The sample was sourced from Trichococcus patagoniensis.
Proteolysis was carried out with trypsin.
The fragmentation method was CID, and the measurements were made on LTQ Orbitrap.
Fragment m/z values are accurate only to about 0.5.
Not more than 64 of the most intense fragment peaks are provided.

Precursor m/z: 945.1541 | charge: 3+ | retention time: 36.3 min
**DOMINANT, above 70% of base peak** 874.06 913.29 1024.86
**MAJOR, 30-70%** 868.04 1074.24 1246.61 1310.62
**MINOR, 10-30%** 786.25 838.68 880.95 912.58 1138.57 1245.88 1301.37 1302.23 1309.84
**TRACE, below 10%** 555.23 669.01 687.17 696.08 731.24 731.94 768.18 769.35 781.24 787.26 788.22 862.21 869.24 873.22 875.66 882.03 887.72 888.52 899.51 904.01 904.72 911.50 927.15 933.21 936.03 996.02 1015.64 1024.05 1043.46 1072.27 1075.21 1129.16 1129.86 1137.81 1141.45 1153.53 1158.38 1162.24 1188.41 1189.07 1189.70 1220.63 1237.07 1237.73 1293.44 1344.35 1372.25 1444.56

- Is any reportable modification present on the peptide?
  No, there is none to report.

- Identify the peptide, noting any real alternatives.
  TIQDTQVGDTVTLANNPASEALAGYRK
Confidence: 99%

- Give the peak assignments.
  874.06 (y25^3), 1024.86 (y20^2), 1310.62 (y25^2), 1074.24 (y21^2), 1246.61 (y24^2), 1138.57 (y22^2), 1301.37 (y25-18^2), 786.25 (b7), 838.68 (y16^2), 1189.07 (y23^2), 996.02 (y19^2), 787.26 (b7 13C), 696.08 (y13^2), 1344.35 (b26^2)

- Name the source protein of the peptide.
  Elongation factor 4 (lepA, A0A2T5ILN8), residues 273 to 299.